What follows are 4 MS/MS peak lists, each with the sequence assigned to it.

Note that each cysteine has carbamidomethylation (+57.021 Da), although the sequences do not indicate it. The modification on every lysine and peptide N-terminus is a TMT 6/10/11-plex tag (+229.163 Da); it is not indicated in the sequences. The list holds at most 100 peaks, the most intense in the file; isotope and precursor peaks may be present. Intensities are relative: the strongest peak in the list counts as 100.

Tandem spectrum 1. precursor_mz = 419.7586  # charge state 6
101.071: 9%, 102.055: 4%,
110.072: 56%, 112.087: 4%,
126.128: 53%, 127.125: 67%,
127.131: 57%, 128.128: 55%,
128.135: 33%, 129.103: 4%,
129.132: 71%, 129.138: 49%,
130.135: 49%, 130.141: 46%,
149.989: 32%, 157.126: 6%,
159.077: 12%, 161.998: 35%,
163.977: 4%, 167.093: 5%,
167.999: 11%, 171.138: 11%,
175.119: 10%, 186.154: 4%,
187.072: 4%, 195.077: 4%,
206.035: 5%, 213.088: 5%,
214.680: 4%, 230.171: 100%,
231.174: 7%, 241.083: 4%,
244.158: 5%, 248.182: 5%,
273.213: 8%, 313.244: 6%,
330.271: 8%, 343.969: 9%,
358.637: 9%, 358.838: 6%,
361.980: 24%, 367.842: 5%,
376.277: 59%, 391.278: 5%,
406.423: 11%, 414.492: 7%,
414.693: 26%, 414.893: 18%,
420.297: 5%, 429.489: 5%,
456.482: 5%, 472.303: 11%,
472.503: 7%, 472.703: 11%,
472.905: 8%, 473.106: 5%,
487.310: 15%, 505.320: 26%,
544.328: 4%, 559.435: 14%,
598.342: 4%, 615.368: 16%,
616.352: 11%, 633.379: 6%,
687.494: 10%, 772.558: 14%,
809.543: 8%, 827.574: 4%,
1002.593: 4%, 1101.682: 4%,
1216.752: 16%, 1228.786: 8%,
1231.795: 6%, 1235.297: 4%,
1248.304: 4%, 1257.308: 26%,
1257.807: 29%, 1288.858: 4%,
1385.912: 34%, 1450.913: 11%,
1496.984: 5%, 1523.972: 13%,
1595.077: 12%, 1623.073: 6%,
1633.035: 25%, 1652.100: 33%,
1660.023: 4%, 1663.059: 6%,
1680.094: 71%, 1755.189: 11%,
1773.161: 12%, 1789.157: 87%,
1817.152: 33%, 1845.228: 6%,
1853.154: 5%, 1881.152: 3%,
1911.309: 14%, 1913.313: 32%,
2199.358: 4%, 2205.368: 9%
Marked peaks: y1 = 376.277; y2 = 505.320; y3 = 633.379; b10 = 1881.152; y2-H2O = 487.310; y2-H2O++ = 244.158; y3-H2O = 615.368; y3-NH3 = 616.352; b8-CH4SO = 1623.073; b9-CH4SO = 1680.094; b10-CH4SO = 1817.152; a1 = 559.435; a10 = 1853.154; Q immonium = 101.071; E immonium = 102.055; H immonium = 110.072; R-NH3 immonium = 112.087; whole tag = 230.171; reporter ion = 126.128; reporter ion = 127.125; reporter ion = 127.131; reporter ion = 128.128; reporter ion = 128.135; reporter ion = 129.132; reporter ion = 129.138; reporter ion = 130.135; reporter ion = 130.141; whole tag M+1 = 231.174
Matches: {"KM(+15.99)RPQTLKGHQEK": "90%"}
Calculated monoisotopic mass: 2512.5083 Da
Error: -0.2 ppm
Protein: Epidermal growth factor receptor kinase substrate 8-like protein 2 (EPS8L2, Q9H6S3)
Residues: 179-191

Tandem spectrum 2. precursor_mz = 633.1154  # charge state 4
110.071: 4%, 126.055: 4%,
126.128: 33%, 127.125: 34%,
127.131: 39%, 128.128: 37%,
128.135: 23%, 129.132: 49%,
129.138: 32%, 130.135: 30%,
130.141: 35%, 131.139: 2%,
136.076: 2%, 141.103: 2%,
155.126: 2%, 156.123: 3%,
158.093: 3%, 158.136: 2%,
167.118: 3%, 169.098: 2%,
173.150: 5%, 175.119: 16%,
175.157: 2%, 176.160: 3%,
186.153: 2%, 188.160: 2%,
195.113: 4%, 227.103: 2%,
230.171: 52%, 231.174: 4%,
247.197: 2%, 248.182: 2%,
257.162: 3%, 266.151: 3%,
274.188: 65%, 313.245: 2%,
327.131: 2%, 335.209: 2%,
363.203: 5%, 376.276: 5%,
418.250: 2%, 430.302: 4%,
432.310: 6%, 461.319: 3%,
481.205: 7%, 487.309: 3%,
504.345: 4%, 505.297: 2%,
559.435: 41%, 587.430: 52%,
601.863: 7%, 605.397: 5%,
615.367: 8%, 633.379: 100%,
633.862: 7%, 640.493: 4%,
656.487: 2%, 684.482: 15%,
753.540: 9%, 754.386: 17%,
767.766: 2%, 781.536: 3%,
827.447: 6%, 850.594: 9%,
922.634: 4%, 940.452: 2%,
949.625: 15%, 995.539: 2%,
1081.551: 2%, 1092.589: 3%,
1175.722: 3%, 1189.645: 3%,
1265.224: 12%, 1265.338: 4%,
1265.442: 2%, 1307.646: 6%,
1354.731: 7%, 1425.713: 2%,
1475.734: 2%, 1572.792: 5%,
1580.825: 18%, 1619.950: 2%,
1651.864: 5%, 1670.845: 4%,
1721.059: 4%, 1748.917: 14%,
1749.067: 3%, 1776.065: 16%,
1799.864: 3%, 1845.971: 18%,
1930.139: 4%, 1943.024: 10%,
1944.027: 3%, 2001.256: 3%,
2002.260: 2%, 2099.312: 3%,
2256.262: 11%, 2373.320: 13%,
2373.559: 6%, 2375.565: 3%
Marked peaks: y1 = 175.119; y2 = 274.188; y3++ = 195.113; y7 = 754.386; y9 = 940.452; y11 = 1354.731; y13 = 1580.825; y14 = 1651.864; y15 = 1748.917; y16 = 1845.971; y17 = 1943.024; b1 = 587.430; b2 = 684.482; b3 = 781.536; b5 = 949.625; b7 = 1175.722; b11 = 1776.065; b13 = 1930.139; b16 = 2256.262; y1-NH3 = 158.093; y2-NH3 = 257.162; a1 = 559.435; a2 = 656.487; a3 = 753.540; precursor++ = 1265.224; internal PA-CO = 141.103; internal PA = 169.098; internal PE = 227.103; internal PPA = 266.151; internal PND = 327.131; internal PPPA = 363.203; internal PGPND = 481.205; internal PEGKGE = 827.447; whole tag = 230.171; reporter ion = 126.128; reporter ion = 127.125; reporter ion = 127.131; reporter ion = 128.128; reporter ion = 128.135; reporter ion = 129.132; reporter ion = 129.138; reporter ion = 130.135; reporter ion = 130.141; reporter ion = 131.139; whole tag M+1 = 231.174; y17 M+1 = 1944.027
Matches: {"KPPPAPEGKGEPGPNDVR": "99%"}
Calculated monoisotopic mass: 2528.4320 Da
Error: +0.2 ppm
Protein: La-related protein 1 (LARP1, Q6PKG0)
Residues: 28-45

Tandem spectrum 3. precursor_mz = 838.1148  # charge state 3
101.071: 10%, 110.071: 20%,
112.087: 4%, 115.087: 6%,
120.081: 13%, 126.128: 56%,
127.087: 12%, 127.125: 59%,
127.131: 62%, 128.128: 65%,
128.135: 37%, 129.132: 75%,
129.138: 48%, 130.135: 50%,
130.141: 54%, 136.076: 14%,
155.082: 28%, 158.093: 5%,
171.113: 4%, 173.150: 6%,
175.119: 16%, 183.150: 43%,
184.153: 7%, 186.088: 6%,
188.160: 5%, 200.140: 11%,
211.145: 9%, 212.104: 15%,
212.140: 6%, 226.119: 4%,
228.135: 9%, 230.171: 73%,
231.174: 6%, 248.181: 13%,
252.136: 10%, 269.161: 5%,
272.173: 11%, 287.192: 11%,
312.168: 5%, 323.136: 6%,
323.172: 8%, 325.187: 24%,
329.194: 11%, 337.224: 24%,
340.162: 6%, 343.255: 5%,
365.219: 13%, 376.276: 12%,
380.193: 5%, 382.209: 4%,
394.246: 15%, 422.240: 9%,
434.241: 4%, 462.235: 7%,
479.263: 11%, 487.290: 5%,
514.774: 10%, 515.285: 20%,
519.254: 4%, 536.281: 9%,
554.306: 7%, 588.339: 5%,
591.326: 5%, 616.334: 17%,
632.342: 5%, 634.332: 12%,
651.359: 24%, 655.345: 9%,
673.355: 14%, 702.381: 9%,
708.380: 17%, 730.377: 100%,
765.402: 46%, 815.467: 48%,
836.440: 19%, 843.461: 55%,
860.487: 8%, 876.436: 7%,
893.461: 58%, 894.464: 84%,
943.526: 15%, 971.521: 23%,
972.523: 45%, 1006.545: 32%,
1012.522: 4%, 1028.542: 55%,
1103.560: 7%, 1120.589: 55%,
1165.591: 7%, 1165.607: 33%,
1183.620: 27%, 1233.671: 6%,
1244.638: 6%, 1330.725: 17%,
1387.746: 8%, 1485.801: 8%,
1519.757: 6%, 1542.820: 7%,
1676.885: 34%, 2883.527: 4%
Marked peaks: y1 = 175.119; y2 = 272.173; y3 = 329.194; y5 = 554.306; y6 = 651.359; y7 = 708.380; y8 = 765.402; y9 = 836.440; y10 = 893.461; y11 = 1006.545; y12 = 1120.589; y13 = 1233.671; y14 = 1330.725; y15 = 1387.746; b1 = 287.192; b3 = 515.285; b4 = 616.334; b5 = 673.355; b6 = 730.377; b7 = 843.461; b8 = 971.521; b9 = 1028.542; y1-NH3 = 158.093; y3-NH3 = 312.168; y6-NH3 = 634.332; y10-NH3 = 876.436; y12-NH3 = 1103.560; b5-H2O = 655.345; b11-NH3 = 1165.591; a3 = 487.290; a4 = 588.339; a6 = 702.381; a7 = 815.467; a8 = 943.526; internal GP-CO = 127.087; internal GP = 155.082; internal GI = 171.113; internal PI-CO = 183.150; internal QG = 186.088; internal IN-CO = 200.140; internal PI = 211.145; internal GPG = 212.104; internal PQ = 226.119; internal IN = 228.135; internal PGP = 252.136; internal PPQ = 323.172; internal PIN = 325.187; internal QGPG = 340.162; internal PGPI = 365.219; internal GPPQ = 380.193; internal GPIN = 382.209; internal PGPIN = 479.263; Q immonium = 101.071; R-NH3 immonium = 112.087; whole tag = 230.171; reporter ion = 126.128; reporter ion = 127.125; reporter ion = 127.131; reporter ion = 128.128; reporter ion = 128.135; reporter ion = 129.132; reporter ion = 129.138; reporter ion = 130.135; reporter ion = 130.141; internal PI-CO M+1 = 184.153; whole tag M+1 = 231.174
Matches: {"GPMTGGIQGPGPINIGAGGPPQGPR": "99%"}
Calculated monoisotopic mass: 2511.3219 Da
Error: +0.3 ppm
Protein: Cleavage stimulation factor subunit 2 tau variant (CSTF2T, Q9H0L4)
Residues: 469-493

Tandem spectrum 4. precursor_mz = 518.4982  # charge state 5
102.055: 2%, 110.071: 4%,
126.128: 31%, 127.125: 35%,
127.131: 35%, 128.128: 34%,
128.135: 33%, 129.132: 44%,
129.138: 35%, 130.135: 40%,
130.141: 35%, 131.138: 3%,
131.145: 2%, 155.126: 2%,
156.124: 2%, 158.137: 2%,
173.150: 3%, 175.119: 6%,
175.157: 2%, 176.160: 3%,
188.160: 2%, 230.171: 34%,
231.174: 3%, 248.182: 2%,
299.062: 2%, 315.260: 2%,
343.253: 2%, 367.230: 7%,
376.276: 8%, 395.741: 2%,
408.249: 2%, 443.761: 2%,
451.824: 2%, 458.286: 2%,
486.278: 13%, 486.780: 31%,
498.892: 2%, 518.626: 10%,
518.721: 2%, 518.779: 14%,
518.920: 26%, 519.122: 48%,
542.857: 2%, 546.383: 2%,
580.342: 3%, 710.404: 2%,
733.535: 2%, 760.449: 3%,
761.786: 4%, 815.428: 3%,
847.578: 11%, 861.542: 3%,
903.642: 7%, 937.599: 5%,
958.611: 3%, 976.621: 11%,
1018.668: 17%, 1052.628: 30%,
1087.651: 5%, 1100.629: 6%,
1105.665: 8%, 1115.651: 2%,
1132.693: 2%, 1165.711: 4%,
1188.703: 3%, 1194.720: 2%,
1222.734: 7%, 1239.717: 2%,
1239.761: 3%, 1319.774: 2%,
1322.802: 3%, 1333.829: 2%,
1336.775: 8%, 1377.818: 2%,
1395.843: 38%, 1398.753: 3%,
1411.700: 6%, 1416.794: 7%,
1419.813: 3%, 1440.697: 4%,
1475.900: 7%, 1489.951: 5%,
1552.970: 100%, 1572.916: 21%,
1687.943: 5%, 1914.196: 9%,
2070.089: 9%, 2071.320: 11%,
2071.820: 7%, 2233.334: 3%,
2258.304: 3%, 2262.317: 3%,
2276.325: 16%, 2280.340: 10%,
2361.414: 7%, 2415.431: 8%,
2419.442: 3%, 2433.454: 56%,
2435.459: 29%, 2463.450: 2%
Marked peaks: y1 = 376.276; y2 = 733.535; y3 = 847.578; y4 = 976.621; y5 = 1105.665; b1 = 367.230; b3 = 580.342; b4 = 937.599; b5 = 1052.628; b6 = 1165.711; b7 = 1222.734; b7+++ = 408.249; b8 = 1336.775; y4-H2O = 958.611; y5-H2O = 1087.651; y6-CH4SO = 1188.703; b9-CH4SO = 1419.813; E immonium = 102.055; H immonium = 110.071; whole tag = 230.171; reporter ion = 126.128; reporter ion = 127.125; reporter ion = 127.131; reporter ion = 128.128; reporter ion = 128.135; reporter ion = 129.132; reporter ion = 129.138; reporter ion = 130.135; reporter ion = 130.141; reporter ion = 131.138; reporter ion = 131.145; whole tag M+1 = 231.174
Matches: {"HVNKDLGNM(+15.99)EENKK": "99%"}
Calculated monoisotopic mass: 2587.4563 Da
Error: -0.7 ppm
Protein: CD166 antigen (ALCAM, Q13740)
Residues: 560-573

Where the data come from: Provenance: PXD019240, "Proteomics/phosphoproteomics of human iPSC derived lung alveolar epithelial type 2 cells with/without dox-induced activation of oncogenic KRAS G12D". Taxonomy: Homo sapiens. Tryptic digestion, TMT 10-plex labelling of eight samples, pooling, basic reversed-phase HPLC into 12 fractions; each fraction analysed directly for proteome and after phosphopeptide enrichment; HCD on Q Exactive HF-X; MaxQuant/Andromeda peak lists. Protein cleavage by trypsin. MS/MS acquired on Q Exactive HF-X. Fragment m/z values are singly charged equivalents where a charge could be assigned, and as recorded otherwise.